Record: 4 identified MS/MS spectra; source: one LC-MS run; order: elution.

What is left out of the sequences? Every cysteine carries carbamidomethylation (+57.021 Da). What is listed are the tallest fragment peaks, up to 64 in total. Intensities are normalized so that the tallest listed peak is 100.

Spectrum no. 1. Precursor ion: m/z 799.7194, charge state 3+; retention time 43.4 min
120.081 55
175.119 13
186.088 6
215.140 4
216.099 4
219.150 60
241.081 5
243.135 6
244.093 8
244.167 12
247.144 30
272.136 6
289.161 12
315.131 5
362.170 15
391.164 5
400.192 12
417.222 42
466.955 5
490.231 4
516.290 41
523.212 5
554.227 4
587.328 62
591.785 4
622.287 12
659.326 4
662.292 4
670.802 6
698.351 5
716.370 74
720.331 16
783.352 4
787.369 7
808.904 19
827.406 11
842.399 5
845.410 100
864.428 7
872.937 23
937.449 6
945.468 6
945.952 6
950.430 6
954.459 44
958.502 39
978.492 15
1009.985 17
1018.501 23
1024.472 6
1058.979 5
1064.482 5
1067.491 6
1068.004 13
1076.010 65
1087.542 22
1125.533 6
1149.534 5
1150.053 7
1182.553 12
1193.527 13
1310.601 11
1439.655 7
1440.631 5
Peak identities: [(175.12, "y1 +R"), (289.16, "y2 +N"), (417.22, "y3 +Q"), (516.29, "y4 +V"), (587.33, "y5 +A"), (716.37, "y6 +E"), (845.41, "y7 +E"), (958.50, "y8 +L"), (1087.54, "y9 +E"), (808.90, "y14++"), (872.94, "y15++ +Q"), (954.46, "y16++ +Y"), (1018.50, "y17++ +Q"), (1076.01, "y18++ +D"), (1149.53, "y19++ +F"), (247.14, "b2 +VF"), (362.17, "b3 +D"), (490.23, "b4 +Q"), (937.45, "b7 +YQR"), (1024.47, "b8 +S"), (1125.53, "b9 +T"), (1182.55, "b10 +G"), (591.79, "b10++"), (1310.60, "b11 +Q"), (1439.66, "b12 +E"), (720.33, "b12++"), (272.14, "y2-NH3"), (400.19, "y3-NH3"), (698.35, "y6-H2O"), (827.41, "y7-H2O"), (864.43, "y15-NH3++"), (945.47, "y16-H2O++"), (945.95, "y16-NH3++"), (1009.99, "y17-NH3++"), (1067.49, "y18-NH3++"), (219.15, "a2"), (186.09, "internal-GQ"), (215.14, "internal-EL-CO"), (216.10, "internal-DQ-CO"), (243.14, "internal-EL"), (244.09, "internal-DQ"), (315.13, "internal-GQE"), (391.16, "internal-FDQ"), (554.23, "internal-FDQY"), (120.08, "imm. F")]
Call: VFDQYQRSTGQELEEAVQNR - high
Cleavages seen: 19 of 19; Protein's organism: Homo sapiens; Precursor neutral mass: 2396.136 Da; Residues whose order the peaks leave open: none

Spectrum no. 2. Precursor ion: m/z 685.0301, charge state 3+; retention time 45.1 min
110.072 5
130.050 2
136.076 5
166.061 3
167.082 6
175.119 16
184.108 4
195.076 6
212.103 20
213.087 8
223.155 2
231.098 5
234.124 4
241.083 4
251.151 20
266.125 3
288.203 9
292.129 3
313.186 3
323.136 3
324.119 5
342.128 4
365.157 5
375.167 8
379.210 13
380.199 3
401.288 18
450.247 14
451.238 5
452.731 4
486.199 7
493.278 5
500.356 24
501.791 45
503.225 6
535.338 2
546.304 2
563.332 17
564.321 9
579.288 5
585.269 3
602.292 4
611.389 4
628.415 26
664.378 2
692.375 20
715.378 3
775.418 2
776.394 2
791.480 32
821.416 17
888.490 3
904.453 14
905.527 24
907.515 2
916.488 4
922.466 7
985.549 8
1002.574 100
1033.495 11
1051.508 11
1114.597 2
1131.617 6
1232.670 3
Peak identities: [(175.12, "y1 +R"), (288.20, "y2 +I"), (401.29, "y3 +L"), (500.36, "y4 +V"), (628.42, "y5 +Q"), (791.48, "y6 +Y"), (905.53, "y7 +N"), (1002.57, "y8 +P"), (501.79, "y8++"), (1131.62, "y9 +E"), (1232.67, "y10 +T"), (251.15, "b2 +LH"), (379.21, "b3 +Q"), (450.25, "b4 +A"), (563.33, "b5 +L"), (692.38, "b6 +Q[Deamidated]"), (821.42, "b7 +E"), (922.47, "b8 +T"), (1051.51, "b9 +E"), (611.39, "y5-NH3"), (888.49, "y7-NH3"), (985.55, "y8-NH3"), (493.28, "y8-NH3++"), (1114.60, "y9-NH3"), (546.30, "b5-NH3"), (904.45, "b8-H2O"), (452.73, "b8-H2O++"), (1033.50, "b9-H2O"), (223.16, "a2"), (535.34, "a5"), (664.38, "a6"), (184.11, "internal-PN-CO"), (212.10, "internal-PN"), (213.09, "internal-ET-H2O"), (231.10, "internal-ET"), (266.13, "internal-HQ"), (292.13, "internal-YQ"), (313.19, "internal-QAL"), (375.17, "internal-PNY"), (503.23, "internal-PNYQ"), (602.29, "internal-PNYQV"), (715.38, "internal-PNYQVL"), (110.07, "imm. H"), (136.08, "imm. Y")]
Call: LHQALQ[Deamidated]ETEPNYQVLIR - fairly high
Cleavages seen: 15 of 16; Protein's organism: Homo sapiens; Precursor neutral mass: 2052.068 Da; Residues whose order the peaks leave open: L1-H2

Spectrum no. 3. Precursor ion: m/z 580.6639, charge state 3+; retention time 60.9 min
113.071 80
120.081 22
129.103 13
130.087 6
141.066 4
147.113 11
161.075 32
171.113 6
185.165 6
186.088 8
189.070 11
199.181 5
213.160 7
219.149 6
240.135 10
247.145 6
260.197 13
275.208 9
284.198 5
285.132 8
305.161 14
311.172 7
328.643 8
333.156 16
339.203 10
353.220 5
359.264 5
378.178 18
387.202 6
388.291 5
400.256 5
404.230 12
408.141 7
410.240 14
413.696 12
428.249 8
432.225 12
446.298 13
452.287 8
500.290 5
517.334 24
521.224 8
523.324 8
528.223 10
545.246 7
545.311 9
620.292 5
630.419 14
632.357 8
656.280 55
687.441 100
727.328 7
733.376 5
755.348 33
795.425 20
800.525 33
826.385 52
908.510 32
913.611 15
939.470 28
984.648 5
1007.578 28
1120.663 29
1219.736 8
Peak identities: [(147.11, "y1 +K"), (260.20, "y2 +I"), (359.26, "y3 +V"), (446.30, "y4 +S"), (517.33, "y5 +A"), (630.42, "y6 +L"), (687.44, "y7 +G"), (800.53, "y8 +L"), (913.61, "y9 +L"), (984.65, "y10 +A"), (285.13, "b2 +FH"), (528.22, "b5 +GDA"), (656.28, "b6 +Q"), (328.64, "b6++"), (755.35, "b7 +V"), (378.18, "b7++"), (826.39, "b8 +A"), (413.70, "b8++"), (939.47, "b9 +L"), (129.10, "y1-H2O"), (130.09, "y1-NH3"), (171.11, "internal-VA"), (185.17, "internal-VI-CO"), (213.16, "internal-VI"), (284.20, "internal-VAL"), (120.08, "imm. F")]
Call: FHGDAQVALLGLASVIK isolated at M+1 - fairly high
Cleavages seen: 13 of 16; Protein's organism: Homo sapiens; Precursor neutral mass: 1738.970 Da (M+1 peak); Residues whose order the peaks leave open: F1-H2, G3-A5

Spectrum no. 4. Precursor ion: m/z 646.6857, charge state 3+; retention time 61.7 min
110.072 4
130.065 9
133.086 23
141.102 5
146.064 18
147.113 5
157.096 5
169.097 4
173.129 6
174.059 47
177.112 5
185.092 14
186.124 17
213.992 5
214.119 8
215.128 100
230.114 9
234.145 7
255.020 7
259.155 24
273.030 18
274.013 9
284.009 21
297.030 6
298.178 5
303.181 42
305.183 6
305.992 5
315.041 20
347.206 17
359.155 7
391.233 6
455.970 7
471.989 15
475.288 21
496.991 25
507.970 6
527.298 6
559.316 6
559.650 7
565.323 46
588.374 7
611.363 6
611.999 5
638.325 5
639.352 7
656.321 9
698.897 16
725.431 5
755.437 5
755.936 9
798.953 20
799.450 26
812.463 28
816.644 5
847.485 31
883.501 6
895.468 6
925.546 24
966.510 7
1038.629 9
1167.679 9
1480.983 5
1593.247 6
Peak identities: [(147.11, "y1 +K"), (234.15, "y2 +S"), (305.18, "y3 +A"), (475.29, "y5 +GL"), (588.37, "y6 +L"), (725.43, "y7 +H"), (812.46, "y8 +S"), (925.55, "y9 +L"), (1038.63, "y10 +I"), (1167.68, "y11 +E"), (698.90, "y13++ +TQ"), (755.44, "y14++ +L"), (798.95, "y15++ +S"), (847.49, "y16++ +P"), (565.32, "y16+++"), (174.06, "b1 +[Acetyl]-M"), (146.06, "a1"), (298.18, "internal-PSL"), (359.16, "internal-TQE"), (110.07, "imm. H"), (755.94, "y14++ M+1"), (799.45, "y15++ M+1")]
Call: [Acetyl]-MAPSLTQEILSHLGLASK - high
Cleavages seen: 15 of 17; Protein's organism: Homo sapiens; Precursor neutral mass: 1937.035 Da; Residues whose order the peaks leave open: T6-Q7, G14-L15

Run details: Sample origin: Homo sapiens. Digestion enzyme: trypsin. Fragment ions were generated by HCD.